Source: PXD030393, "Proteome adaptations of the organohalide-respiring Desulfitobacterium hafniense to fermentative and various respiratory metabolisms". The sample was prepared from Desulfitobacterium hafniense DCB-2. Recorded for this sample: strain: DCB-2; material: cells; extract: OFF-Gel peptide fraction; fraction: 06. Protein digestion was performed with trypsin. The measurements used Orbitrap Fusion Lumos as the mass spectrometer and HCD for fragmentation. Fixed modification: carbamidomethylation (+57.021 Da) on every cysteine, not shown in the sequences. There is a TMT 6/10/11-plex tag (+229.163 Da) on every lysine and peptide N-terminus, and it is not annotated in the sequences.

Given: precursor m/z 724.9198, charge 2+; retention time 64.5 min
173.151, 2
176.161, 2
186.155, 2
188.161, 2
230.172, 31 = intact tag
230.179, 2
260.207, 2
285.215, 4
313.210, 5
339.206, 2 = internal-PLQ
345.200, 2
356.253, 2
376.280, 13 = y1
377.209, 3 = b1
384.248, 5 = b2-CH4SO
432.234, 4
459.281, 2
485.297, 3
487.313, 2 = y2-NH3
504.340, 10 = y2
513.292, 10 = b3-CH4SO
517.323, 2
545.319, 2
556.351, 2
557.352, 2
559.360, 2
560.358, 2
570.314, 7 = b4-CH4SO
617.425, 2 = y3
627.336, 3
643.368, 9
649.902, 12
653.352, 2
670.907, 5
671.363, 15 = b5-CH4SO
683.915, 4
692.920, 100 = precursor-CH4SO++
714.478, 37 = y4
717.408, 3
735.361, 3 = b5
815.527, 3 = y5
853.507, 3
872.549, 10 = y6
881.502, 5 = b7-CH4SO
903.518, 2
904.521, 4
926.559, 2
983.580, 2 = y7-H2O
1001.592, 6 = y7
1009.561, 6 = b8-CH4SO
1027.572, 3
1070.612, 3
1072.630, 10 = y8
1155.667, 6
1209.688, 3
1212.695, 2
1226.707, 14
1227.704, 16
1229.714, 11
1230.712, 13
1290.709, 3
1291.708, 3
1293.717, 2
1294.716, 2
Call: M[Oxidation]AEGTPLQK
Conf.: confident, 99%
Formula: C57[13C]8H111N13[15N]2O19S
Monoisotopic mass: 1447.8110 Da
Precursor mass error: +9.7 ppm
Explained intensity: 62%
Cleavages seen: 8 of 8
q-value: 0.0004
Protein match: Short-chain dehydrogenase/reductase SDR (Dhaf_3341, B8G2K9)
Location: 203-211
Measured neutral mass: 1447.825 Da
Stretches of unproven order: none